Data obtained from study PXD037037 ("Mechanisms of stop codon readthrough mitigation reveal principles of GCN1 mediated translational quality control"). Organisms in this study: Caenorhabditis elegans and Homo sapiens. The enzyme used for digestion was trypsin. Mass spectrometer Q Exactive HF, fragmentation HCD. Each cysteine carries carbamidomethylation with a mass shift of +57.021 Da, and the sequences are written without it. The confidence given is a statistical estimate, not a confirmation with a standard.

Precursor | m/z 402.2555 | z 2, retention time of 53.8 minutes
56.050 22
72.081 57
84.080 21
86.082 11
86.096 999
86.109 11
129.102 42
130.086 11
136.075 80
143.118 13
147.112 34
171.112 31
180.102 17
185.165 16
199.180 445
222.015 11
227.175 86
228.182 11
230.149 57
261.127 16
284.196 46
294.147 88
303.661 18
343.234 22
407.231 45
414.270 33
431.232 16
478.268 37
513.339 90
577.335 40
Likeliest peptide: LIVALM(ox)K (prob. 99%)
Modified residues: oxidation on M6; Chemical formula: C37H70N8O9S; Monoisotopic mass: 802.4986 Da; Error: -2.7 ppm; Explained intensity: 92%
Marked peaks: imm V (72.081); imm K-NH3 (84.080); imm L/I (86.096); y1-H2O (129.102); y1-NH3 (130.086); internal VA-CO (143.118); y1 (147.112); internal VA (171.112); a2 (199.180); b2 (227.175); y2-CH4SO (230.149); internal LM(ox) (261.127); internal IVA (284.196); y2 (294.147); y3-CH4SO (343.234); y3 (407.231); y4-CH4SO (414.270); internal VALM(ox) (431.232); y4 (478.268); y5-CH4SO (513.339); y5 (577.335)